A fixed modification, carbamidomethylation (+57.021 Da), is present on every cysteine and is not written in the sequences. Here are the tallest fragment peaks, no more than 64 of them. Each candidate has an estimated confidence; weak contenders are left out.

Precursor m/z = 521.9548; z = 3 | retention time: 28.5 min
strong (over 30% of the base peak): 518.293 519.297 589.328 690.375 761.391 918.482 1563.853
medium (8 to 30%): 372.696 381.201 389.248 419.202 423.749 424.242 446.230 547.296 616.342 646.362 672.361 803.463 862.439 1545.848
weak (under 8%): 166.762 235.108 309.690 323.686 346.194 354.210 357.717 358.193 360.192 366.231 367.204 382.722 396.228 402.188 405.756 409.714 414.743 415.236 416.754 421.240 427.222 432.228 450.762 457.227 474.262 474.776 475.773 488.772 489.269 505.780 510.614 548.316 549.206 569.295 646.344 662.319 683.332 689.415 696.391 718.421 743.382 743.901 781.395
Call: RFDKVDLTAETIR
ID confidence: very strong
Other possibilities: none close
Calculated monoisotopic mass: 1562.8417 Da; Mass error: +0.6 ppm; Intensity explained: 52%; Bond coverage: 8 of 12; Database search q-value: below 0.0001; From protein: Histidinol dehydrogenase (hisD, Q9A5V1); Location: 54-66; Residues whose order the peaks leave open: R1-D3, T11-R13
Assignments:
- 323.686: b5++
- 381.201: b6++
- 389.248: y3+
- 419.202: b3+
- 518.293: y4+
- 519.297: a4+
- 547.296: b4+
- 589.328: y5+
- 646.362: b5+
- 672.361: y6-H2O+
- 690.375: y6+
- 743.382: b6-H2O+
- 761.391: b6+
- 803.463: y7+
- 918.482: y8+

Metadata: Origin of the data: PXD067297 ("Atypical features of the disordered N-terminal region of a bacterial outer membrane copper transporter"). Organism: Caulobacter vibrioides NA1000. The protein sample was treated with trypsin for digestion. Mass spectrometer: timsTOF Pro.